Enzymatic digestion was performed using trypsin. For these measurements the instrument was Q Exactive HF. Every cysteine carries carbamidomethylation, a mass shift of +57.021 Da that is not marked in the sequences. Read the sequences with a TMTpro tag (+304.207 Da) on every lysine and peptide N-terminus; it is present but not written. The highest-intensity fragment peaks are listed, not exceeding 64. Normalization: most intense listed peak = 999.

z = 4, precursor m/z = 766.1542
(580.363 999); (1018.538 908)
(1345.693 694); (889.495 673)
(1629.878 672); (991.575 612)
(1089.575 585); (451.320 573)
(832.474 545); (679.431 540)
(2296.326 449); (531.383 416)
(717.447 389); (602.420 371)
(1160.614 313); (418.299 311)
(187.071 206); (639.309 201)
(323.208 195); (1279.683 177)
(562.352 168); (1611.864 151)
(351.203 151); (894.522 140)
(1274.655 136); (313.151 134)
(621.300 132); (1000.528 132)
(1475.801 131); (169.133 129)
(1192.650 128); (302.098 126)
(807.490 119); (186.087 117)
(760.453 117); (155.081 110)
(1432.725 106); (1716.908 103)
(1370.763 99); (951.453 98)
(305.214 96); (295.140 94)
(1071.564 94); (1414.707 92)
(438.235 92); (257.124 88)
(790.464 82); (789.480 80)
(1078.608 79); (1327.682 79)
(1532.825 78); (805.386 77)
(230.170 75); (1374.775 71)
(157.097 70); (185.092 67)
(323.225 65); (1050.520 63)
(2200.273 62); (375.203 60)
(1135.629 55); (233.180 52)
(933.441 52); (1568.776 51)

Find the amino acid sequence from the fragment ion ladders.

The precursor, m/z 766.1542 with charge state 4+, has neutral mass 3060.588 Da.

Reading from the C-terminal end, the y series starts at water plus a proton (19.018):
y1 451.320: +432.302 = K(+304.21)
y2 580.363: +129.043 = E
y3 679.431: +99.068 = V
y4 807.490: +128.059 = Q
y5 894.522: +87.032 = S
y6 991.575: +97.053 = P
y7 1078.608: +87.033 = S
y8 1135.629: +57.021 = G
y9 1192.650: +57.021 = G
y10 1279.683: +87.033 = S
y12 1475.801: +196.118 = a gap, perhaps P + V
y13 1532.825: +57.024 = G
y14 1629.878: +97.053 = P
y15 1716.908: +87.030 = S
Beyond the last y ion, up to the whole peptide (MH+): 1344.69 = a gap (residues unknown)

b series, read from the N-terminus, starting from a proton (1.007):
b1 418.299: +417.292 = L/I with the terminal +304.21
b2 531.383: +113.084 = L/I
b3 602.420: +71.037 = A
b4 717.447: +115.027 = D
b5 832.474: +115.027 = D
b6 889.495: +57.021 = G
b7 1018.538: +129.043 = E
b8 1089.575: +71.037 = A
b9 1160.614: +71.039 = A
b10 1274.655: +114.041 = N
b11 1345.693: +71.038 = A
b12 1432.725: +87.032 = S

Reading, N- to C-terminus: LLADDGEAANASPG[196.118 Da]SGGSPSQVEK (unresolved stretches are given as masses). L is written for L/I.

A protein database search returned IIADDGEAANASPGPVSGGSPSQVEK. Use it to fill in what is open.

196.118: PV, 196.121 by calculation
The peptide's calculated mass is 3060.586 Da.

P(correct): 99%
Peak labels:
155.081: int(PG)
157.097: int(SP-CO)
185.092: int(SP)
186.087: int(AN)
187.071: int(AD)
257.124: int(AAN)
295.140: int(PSQ-H2O)
302.098: int(ADD)
305.214: cleaved tag
313.151: int(PSQ)
351.203: int(PGPV)
418.299: b1
438.235: int(PGPVS)
451.320: y1
531.383: b2
562.352: y2-H2O
580.363: y2
602.420: b3
679.431: y3
717.447: b4
789.480: y4-H2O
790.464: y4-NH3
807.490: y4
832.474: b5
889.495: b6
894.522: y5
991.575: y6
1000.528: b7-H2O
1018.538: b7
1071.564: b8-H2O
1078.608: y7
1089.575: b8
1135.629: y8
1160.614: b9
1192.650: y9
1274.655: b10
1279.683: y10
1327.682: b11-H2O
1345.693: b11
1414.707: b12-H2O
1432.725: b12
1475.801: y12
1532.825: y13
1568.776: b14-H2O
1611.864: y14-H2O
1629.878: y14
1716.908: y15